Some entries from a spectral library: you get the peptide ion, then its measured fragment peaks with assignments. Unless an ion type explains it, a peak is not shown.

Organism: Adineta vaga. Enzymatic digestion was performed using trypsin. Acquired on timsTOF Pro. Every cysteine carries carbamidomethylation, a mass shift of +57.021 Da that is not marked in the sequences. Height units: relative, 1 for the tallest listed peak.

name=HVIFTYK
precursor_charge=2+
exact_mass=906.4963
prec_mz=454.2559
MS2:
209.141 ... 0.235 a2
219.124 ... 0.062 b2-H2O
237.133 ... 1.000 b2
265.118 ... 0.049 TY internal
310.175 ... 0.550 y2
322.222 ... 0.117 a3
332.210 ... 0.598 b3-H2O
344.197 ... 0.354 IFT-H2O internal
350.221 ... 0.880 b3
362.208 ... 0.107 IFT internal
411.225 ... 0.780 y3
445.743 ... 0.081 prec-NH3 2+
461.279 ... 0.058 VIFT internal
469.296 ... 0.093 a4
497.288 ... 0.675 b4
525.270 ... 0.057 IFTY internal
540.285 ... 0.169 y4-H2O
558.293 ... 0.683 y4
570.343 ... 0.195 a5
580.326 ... 0.897 b5-H2O
598.339 ... 0.248 b5
653.368 ... 0.066 y5-H2O
654.359 ... 0.051 y5-NH3
671.376 ... 0.945 y5
770.443 ... 0.665 y6
Assignment confidence: fairly high, 95%